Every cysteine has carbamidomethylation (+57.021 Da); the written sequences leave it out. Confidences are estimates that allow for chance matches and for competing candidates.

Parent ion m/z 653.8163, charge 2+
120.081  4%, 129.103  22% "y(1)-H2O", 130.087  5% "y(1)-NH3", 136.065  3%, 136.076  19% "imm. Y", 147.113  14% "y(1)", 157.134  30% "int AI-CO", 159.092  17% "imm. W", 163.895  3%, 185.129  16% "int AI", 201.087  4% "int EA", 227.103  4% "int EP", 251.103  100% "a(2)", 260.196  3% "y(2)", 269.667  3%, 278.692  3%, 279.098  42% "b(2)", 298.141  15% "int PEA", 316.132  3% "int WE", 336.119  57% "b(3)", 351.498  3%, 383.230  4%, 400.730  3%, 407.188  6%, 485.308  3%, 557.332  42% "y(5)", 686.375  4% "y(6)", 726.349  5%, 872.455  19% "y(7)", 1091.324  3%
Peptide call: DYGVWEPEAIK (prob. 0.99)
Mods: none
Chemical formula: C61H87N13O19
Error: -4.6 ppm
Matched intensity: 91%
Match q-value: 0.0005

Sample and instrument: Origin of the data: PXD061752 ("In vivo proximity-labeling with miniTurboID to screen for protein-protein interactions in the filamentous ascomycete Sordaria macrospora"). Sample organism: Sordaria macrospora. Sample conditions: material: mycelium, biotin affinity-enriched proteins; medium: Biomalt maize medium. The proteins had been digested by trypsin. Recorded on Q Exactive HF. Charge deconvolution was applied to those fragments whose charge was readable.